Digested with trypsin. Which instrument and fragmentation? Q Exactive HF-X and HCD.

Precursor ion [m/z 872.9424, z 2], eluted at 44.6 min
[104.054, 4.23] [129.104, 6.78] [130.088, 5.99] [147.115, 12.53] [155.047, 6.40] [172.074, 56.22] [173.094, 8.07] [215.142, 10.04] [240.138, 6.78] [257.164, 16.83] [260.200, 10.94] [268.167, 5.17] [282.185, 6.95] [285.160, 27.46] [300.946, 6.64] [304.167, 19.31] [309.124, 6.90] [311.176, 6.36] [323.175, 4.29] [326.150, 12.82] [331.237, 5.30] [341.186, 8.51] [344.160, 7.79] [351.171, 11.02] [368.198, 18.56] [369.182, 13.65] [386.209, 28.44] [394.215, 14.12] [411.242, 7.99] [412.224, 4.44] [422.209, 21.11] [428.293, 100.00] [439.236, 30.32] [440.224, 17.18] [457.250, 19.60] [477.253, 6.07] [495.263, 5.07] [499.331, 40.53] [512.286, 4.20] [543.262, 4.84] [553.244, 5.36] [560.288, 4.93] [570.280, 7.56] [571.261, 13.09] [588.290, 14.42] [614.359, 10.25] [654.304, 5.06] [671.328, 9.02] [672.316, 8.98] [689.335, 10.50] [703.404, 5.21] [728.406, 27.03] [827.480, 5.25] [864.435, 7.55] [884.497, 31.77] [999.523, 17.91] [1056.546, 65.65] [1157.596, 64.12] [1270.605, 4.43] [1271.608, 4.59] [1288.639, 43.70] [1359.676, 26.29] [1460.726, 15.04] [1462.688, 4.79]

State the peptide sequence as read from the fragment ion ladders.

The precursor is at m/z 872.9424, its charge is 2+, and its neutral mass is 1743.870 Da.

For the y series, read from the C-terminus and start from water plus a proton (19.018):
y1 147.115: +128.097 = K
y2 260.200: +113.085 = L/I
y3 331.237: +71.037 = A
y4 428.293: +97.056 = P
y5 499.331: +71.038 = A
y6 614.359: +115.028 = D
y7 728.406: +114.047 = N
y8 827.480: +99.074 = V
y9 884.497: +57.017 = G
y10 999.523: +115.026 = D
y11 1056.546: +57.023 = G
y12 1157.596: +101.050 = T
y13 1288.639: +131.043 = M
y14 1359.676: +71.037 = A
y15 1460.726: +101.050 = T
From the final y ion to the whole peptide (MH+): 284.15 = tentatively Q + R, order unknown

Beginning at a proton (1.007), read the b ions from the N-terminus:
b2 172.074: +171.067 = tentatively G + N, order unknown
b3 285.160: +113.086 = L/I
b4 386.209: +101.049 = T
b5 457.250: +71.041 = A
b6 588.290: +131.040 = M
b7 689.335: +101.045 = T

Partial sequence: [171.067]LTAMTGDGVNDAPALK. Mass does not tell L from I, so L stands for either.

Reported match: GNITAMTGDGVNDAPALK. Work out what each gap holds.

Gap 171.067 -> GN (171.064)
The peptide's calculated mass is 1743.846 Da.

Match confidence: almost certain, 99%
Fragment matches: 147.115 = y1; 260.200 = y2; 331.237 = y3; 428.293 = y4; 499.331 = y5; 614.359 = y6; 728.406 = y7; 827.480 = y8; 884.497 = y9; 999.523 = y10; 1056.546 = y11; 1157.596 = y12; 1288.639 = y13; 1359.676 = y14; 1460.726 = y15; 172.074 = b2; 285.160 = b3; 386.209 = b4; 457.250 = b5; 588.290 = b6; 689.335 = b7; 129.104 = y1-H2O; 130.088 = y1-NH3; 1271.608 = y13-NH3; 155.047 = b2-NH3; 368.198 = b4-H2O; 369.182 = b4-NH3; 439.236 = b5-H2O; 440.224 = b5-NH3; 570.280 = b6-H2O; 571.261 = b6-NH3; 671.328 = b7-H2O; 672.316 = b7-NH3; 257.164 = a3; 864.435 = precursor-NH3²⁺; 173.094 = int TA; 215.142 = int IT; 240.138 = int APA; 282.185 = int PAL; 104.054 = imm M